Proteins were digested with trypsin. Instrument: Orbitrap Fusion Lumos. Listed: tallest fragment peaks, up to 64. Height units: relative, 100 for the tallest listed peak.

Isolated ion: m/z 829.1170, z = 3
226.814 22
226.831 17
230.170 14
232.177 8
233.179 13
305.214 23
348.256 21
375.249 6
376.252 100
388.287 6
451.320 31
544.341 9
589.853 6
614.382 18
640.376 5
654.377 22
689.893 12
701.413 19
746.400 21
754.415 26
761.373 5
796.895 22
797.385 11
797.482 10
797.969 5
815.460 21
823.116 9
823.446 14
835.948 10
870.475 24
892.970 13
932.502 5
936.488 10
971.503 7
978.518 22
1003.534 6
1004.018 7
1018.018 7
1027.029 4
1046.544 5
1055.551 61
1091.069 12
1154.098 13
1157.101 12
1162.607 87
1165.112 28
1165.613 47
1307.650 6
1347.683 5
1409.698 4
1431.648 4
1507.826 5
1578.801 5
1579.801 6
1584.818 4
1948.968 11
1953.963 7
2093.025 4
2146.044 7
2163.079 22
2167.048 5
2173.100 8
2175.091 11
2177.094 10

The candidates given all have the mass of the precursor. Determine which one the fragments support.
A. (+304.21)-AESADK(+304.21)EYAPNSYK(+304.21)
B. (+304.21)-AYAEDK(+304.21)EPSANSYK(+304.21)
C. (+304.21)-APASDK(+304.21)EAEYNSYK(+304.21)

The answer is C. The b and y ions that match come to 10 for A, 10 for B and 21 for C.

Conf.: 99%
Peak identities:
376.252  b1
1055.551  y13²⁺
451.320  y1
754.415  b9²⁺
870.475  y9²⁺
305.214  cleaved tag
978.518  y5
654.377  b7²⁺
815.460  y4
746.400  b5
348.256  a1
701.413  y3
614.382  y2
823.446  precursor-NH3³⁺
892.970  b11²⁺
689.893  b8²⁺
835.948  b10²⁺
936.488  b12²⁺
544.341  b3
823.116  precursor-H2O³⁺
1018.018  b13²⁺
971.503  y11²⁺
1307.650  y8
589.853  b6²⁺
932.502  internal-PASDK(+304.21)E
1046.544  y13-H2O²⁺
1507.826  b9